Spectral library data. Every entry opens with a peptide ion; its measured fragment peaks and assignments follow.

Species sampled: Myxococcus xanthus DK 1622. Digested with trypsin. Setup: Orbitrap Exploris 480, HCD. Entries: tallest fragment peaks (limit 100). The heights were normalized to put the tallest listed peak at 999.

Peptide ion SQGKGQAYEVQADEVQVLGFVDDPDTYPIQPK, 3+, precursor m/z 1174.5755
339.205 122 internal PIQ
354.216 66 y3-18
355.203 63 y3-17
357.179 48 internal EVQ
372.225 85 y3
405.162 45
415.188 53
501.308 128
543.242 105
582.362 653 y5
582.470 57
586.296 67 b6
624.297 53 b12^2
642.320 57
657.331 90 b7
682.319 50
745.428 103 y6
746.342 137 b14^2
770.369 86
787.369 64 b15-17^2
795.881 92 b15^2
820.399 130 b8
845.412 72
846.480 81 y7
859.894 281 b16^2
862.955 116
895.450 57
900.945 103
909.439 266 b17^2
949.452 145 b9
959.483 73
960.448 81
961.494 54 y8
966.489 79 y17^2
967.002 69
994.487 76 b19^2
1048.518 202 b10
1049.503 77
1058.554 548 y9
1068.032 68 b20^2
1156.577 56
1157.564 57
1166.012 112
1168.582 75 parent-18^3
1176.565 138 b11
1275.638 68
1276.651 71
1288.610 519 y11
1290.630 113
1363.636 82
1387.689 444 y12
1388.668 247
1389.707 124
1534.736 262 y13
1590.759 146 b15
1591.762 999 y14
1704.867 422 y15
1718.822 98 b16
1803.912 110 y16
1817.888 114 b17
1930.960 76 b18
1932.975 88
2792.836 59
Confidence: almost certain, 99%

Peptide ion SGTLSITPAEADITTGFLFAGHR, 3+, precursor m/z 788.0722
263.105 253
268.166 316
270.182 379
302.171 142 internal TLS
341.256 150
369.199 163 y3
369.252 452
377.150 224
383.266 204
384.266 207
391.592 126
410.209 180
428.214 267 b5-18
444.213 154
454.339 148
455.343 183
462.234 302
477.257 141
482.335 606
483.338 905
484.208 221 internal PAEAD
493.279 154
523.288 230
538.268 286
539.354 138
540.367 219
554.417 164
576.324 218
581.405 239
582.405 774
587.301 290 y5
609.290 152
639.427 140
666.346 150
700.389 205 y6
701.368 167
782.061 194
851.931 999 y16^2
902.458 719 y17^2
904.478 388 y8
931.450 189
984.559 255
999.516 261
1002.521 485 y19^2
1005.522 379 y9
1031.510 212
1075.499 243
1086.555 745
1106.575 487 y10
1190.543 170
1193.580 180
1194.589 313
1219.651 212 y11
1307.658 237
1334.684 242 y12
Confidence: almost certain, 99%

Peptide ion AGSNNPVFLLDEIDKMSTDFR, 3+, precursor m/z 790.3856
267.108 30
284.124 59
285.120 36
312.129 41 b4-18
316.126 26 internal SNN
322.187 401 y2
328.187 22
330.139 41 b4
341.144 27
341.218 47
344.197 53 internal PVF
364.124 34
382.137 79
392.120 51
399.163 57
409.144 23
410.131 117
426.172 43 b5-18
427.156 145 b5-17
444.185 92 b5
445.182 29
457.282 39 internal PVFL
471.246 23 internal LLDE
487.236 32
489.307 46
524.210 31 b6-17
538.263 31 y4
557.275 37
578.261 23
610.770 35
621.291 30 y10^2
623.276 43 b7-17
625.298 78 y5
640.310 23 b7
642.660 79
669.320 54
669.998 34
678.805 46 y11^2
685.396 41 internal PVFLLD
729.404 27
735.347 167 y12^2
736.678 47
737.633 24
756.339 74 y6
779.698 33
784.395 32 parent-18^3
784.715 94 parent-17^3
798.404 29 b15-18^2
812.496 33
824.400 47
827.457 40
865.427 382 y14^2
884.434 89 y7
898.494 34
914.959 131 y15^2
955.474 28
963.485 999 y16^2
999.461 91 y8
1012.018 32
1020.516 164 y17^2
1042.544 40
1077.540 60 y18^2
1078.013 37
1093.593 37
1112.552 54 y9
1121.542 33
1241.600 40 y10
1242.572 40
1356.613 125 y11
1408.684 27
1469.691 70 y12
1582.791 51 y13
1604.793 92
2382.049 27
Confidence: almost certain, 99%

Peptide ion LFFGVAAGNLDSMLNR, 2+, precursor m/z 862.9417
261.160 410 b2
267.149 37 internal FF-28
270.182 31
276.172 31
289.162 60 y2
295.145 40 internal FF
299.172 50 internal GVAA
301.115 44
304.164 204 internal FGV
315.207 46
330.181 40
352.165 101 internal FFG
375.202 122 internal FGVA
380.158 44
389.256 30
402.246 67 y3
408.227 40 b3
417.252 64
418.247 71
423.240 61
437.259 44
451.234 67 internal FFGV
465.249 175 b4
470.223 32
477.246 35
488.290 40
491.274 42
504.243 85
519.297 54
522.272 52
533.289 36 y4
536.323 134 a5
549.708 55
559.323 43
561.268 44
564.319 54 b5
581.291 37 y11^2
585.250 66
590.343 36
599.237 106
607.357 67 a6
620.318 253 y5
635.350 65 b6
641.789 35
655.785 78
656.284 100
661.365 30
675.967 40
676.299 75
706.399 38 b7
721.302 87
733.308 240
734.325 79
735.341 229 y6
736.355 69
799.364 38
846.397 107
848.425 124 y7
849.444 67
854.429 34 parent-17^2
857.384 30
870.882 66
907.422 45
907.909 39
908.398 36
957.490 30
958.514 43
962.477 151 y8
975.446 55
997.621 61
1002.463 36 y9-17
1003.484 35
1004.444 62
1013.449 239
1019.494 722 y9
1021.484 92
1032.461 263
1033.451 125
1034.474 40
1070.961 40
1090.531 662 y10
1106.484 30
1106.982 55
1115.574 40
1144.545 52 y11-17
1145.538 95
1155.493 37
1161.567 999 y11
1163.558 183
1163.974 94
1164.490 89
1165.008 41
1197.476 61
1208.638 30
1260.635 148 y12
1276.588 59
1311.593 35
1317.659 307 y13
1381.725 37
1464.723 168 y14
Confidence: almost certain, 99%

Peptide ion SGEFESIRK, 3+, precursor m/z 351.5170
250.128 54
251.103 438
251.152 68
252.170 161 y4^2
253.165 48
257.159 43
258.146 85
258.176 54
258.638 46
259.109 82 internal EF-18
266.125 76
274.104 159 b3
276.152 75
277.118 260 internal EF
279.099 70
286.187 50 y2-17
290.145 86
294.157 72
294.646 81
301.686 52
303.214 361 y2
304.142 76
304.213 55
307.685 157 y5-18^2
312.159 97
314.135 158
316.691 79 y5^2
317.666 46
319.171 118
332.149 61
333.168 57
334.139 123 internal GEF
334.218 52
336.847 50
338.181 119
342.252 106
342.681 107
342.849 60
343.178 54
345.515 49 parent-18^3
347.168 115
353.220 58
357.225 74 internal SIR
370.246 585
372.217 70
375.174 63
375.232 227
381.220 67 y6-18^2
390.224 893 y6^2
397.205 76
402.233 61
409.722 59
416.299 254 y3
422.720 41
431.717 43
435.550 149
436.737 56
437.233 44
441.200 96
445.742 647 y7-18^2
454.746 185 y7^2
465.250 69
465.746 75
467.301 75
469.171 44
469.243 162
469.751 61
474.252 62 y8-18^2
478.251 209
483.257 761 y8^2
485.323 55 y4-18
487.337 87
490.250 141
491.234 47
497.283 118
498.295 150
503.331 999 y4
504.343 250
504.770 81
505.272 84
513.770 158
540.207 42
555.339 53
557.268 80
568.316 172
569.325 280
573.335 61
587.304 515
612.281 49
614.367 147 y5-18
615.359 74
632.372 735 y5
632.495 43
651.350 107
684.354 47
717.394 70
762.399 47
779.440 521 y6
818.443 175
819.431 104
Confidence: almost certain, 99%